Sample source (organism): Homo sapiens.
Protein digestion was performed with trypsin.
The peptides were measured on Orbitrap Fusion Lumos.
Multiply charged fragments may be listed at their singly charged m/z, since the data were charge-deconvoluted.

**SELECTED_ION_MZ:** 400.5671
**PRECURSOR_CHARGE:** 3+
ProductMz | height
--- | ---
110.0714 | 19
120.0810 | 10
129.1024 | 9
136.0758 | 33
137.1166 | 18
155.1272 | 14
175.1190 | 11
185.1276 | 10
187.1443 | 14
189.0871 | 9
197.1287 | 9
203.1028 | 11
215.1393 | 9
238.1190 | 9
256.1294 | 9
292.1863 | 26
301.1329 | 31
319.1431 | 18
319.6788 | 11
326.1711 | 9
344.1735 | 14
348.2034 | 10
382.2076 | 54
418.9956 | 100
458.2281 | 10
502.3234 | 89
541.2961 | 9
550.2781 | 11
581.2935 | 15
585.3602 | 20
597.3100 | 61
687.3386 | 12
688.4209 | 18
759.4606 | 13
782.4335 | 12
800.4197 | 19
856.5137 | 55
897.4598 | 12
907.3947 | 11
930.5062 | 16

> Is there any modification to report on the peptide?
Affirmative: a heavy SILAC label on K11.

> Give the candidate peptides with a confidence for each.
1. LTEPASVPIHK[+8.0142], probability 99%

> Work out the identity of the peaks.
imm H 110.0714, y1-18 137.1166, y1 155.1272, a2 187.1443, b2-18 197.1287, b2 215.1393, int PAS-18 238.1190, int PAS 256.1294, y2 292.1863, b3-18 326.1711, int PIH 348.2034, y4 502.3234, b6-18 581.2935, y6 688.4209, y7 759.4606, y8 856.5137